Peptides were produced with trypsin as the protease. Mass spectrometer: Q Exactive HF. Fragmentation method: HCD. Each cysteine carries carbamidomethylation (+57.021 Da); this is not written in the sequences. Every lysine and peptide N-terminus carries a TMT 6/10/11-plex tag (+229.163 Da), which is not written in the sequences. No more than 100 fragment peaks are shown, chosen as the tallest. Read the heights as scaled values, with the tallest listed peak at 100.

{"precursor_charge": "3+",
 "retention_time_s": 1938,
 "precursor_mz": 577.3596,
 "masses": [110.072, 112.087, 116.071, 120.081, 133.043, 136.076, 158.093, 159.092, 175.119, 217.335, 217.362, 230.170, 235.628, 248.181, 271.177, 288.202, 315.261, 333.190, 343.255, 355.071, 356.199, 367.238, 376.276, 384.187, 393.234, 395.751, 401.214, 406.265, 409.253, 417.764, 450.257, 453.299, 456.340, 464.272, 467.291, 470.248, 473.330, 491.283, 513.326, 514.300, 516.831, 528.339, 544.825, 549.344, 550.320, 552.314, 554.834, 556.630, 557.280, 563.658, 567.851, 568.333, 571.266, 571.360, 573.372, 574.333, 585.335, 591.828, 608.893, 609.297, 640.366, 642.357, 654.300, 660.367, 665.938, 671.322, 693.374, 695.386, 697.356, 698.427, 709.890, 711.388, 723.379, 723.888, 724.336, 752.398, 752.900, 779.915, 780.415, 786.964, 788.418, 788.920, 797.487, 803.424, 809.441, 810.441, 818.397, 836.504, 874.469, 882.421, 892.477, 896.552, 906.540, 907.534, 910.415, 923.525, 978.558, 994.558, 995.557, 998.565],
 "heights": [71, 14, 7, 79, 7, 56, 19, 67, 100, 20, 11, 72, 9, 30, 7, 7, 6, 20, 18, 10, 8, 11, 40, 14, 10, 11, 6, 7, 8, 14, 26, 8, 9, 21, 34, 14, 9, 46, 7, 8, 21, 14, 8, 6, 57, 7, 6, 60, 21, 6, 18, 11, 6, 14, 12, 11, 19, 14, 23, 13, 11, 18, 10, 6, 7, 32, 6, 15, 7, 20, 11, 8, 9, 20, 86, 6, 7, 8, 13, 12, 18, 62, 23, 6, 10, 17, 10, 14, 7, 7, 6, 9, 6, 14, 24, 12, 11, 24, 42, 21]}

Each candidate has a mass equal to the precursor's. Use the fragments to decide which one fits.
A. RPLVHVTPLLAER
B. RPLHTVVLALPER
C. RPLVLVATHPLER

Candidate B: RPLHTVVLALPER. Looking at matched b and y ions, we get 3 for A, 13 for B and 4 for C.

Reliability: 99%
Peak assignments: [(175.119, "y1"), (401.214, "y3"), (514.300, "y4"), (585.335, "y5"), (698.427, "y6"), (797.487, "y7"), (896.552, "y8"), (367.238, "b4^2+"), (417.764, "b5^2+"), (467.291, "b6^2+"), (516.831, "b7^2+"), (573.372, "b8^2+"), (608.893, "b9^2+"), (158.093, "y1-NH3"), (384.187, "y3-NH3"), (409.253, "b5-NH3^2+"), (571.360, "parent-H2O^3+"), (110.072, "Imm-H"), (112.087, "Imm-R-NH3"), (230.170, "tag ion")]